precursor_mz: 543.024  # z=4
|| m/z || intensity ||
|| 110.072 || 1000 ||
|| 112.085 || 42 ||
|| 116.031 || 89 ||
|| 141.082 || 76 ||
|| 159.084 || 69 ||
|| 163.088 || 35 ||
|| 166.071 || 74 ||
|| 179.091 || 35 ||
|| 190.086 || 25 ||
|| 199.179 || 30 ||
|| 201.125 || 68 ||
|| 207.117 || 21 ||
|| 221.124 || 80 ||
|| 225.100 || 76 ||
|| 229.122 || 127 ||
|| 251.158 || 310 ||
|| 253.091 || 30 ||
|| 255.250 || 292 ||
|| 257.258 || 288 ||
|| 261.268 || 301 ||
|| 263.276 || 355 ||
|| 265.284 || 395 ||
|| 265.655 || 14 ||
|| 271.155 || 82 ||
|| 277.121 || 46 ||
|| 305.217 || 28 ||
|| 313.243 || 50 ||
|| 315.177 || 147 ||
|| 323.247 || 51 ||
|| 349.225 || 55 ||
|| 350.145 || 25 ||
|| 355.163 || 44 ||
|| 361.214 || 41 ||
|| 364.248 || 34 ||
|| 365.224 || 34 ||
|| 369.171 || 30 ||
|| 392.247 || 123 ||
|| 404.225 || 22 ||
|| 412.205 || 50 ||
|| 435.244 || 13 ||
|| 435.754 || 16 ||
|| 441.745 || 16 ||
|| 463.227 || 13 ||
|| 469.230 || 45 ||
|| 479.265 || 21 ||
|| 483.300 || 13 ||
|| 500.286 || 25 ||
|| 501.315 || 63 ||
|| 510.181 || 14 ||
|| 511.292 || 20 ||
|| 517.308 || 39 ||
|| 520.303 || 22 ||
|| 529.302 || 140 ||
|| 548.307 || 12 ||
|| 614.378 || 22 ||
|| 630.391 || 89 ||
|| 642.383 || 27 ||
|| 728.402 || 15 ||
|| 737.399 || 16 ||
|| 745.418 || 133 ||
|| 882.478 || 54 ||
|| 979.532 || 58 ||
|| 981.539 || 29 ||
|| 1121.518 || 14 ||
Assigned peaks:
  404.225 y4
  517.308 y5
  630.391 y6
  745.418 y7
  882.478 y8
  441.745 y8++
  979.532 y9
  392.247 b1
  529.302 b2
  642.383 b3
  435.754 b5++
  315.177 y3-H2O
  500.286 y5-NH3
  511.292 b2-H2O
  364.248 a1
  501.315 a2
  350.145 internal-PHD
  463.227 internal-PHDI
  110.072 H immonium
Interpretation: (+304.21)-SHLLDC(+57.02)C(+57.02)PHDILAGTR
Confidence in the match: confident
Modifications: a TMTpro tag on the N-terminus, carbamidomethylation on C6 and carbamidomethylation on C7
Share of listed intensity explained: 36%
Cleavages seen: 10 of 15
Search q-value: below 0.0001
Protein match: RNA-binding protein Luc7-like 1 isoform X2 (Luc7l, A0A9J7GAC8)
Protein's organism: Cricetulus griseus
Order taken from the database: L4-D5, A13-R16

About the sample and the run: This sample is of Cricetulus griseus origin. Experimental condition: run type: fraction series; strain: CHO-K1 GS; material: cells; extract: tryptic peptides, high pH reversed-phase fraction; fraction: fraction 3. Digestion enzyme: trypsin. The peptides were measured on timsTOF Pro.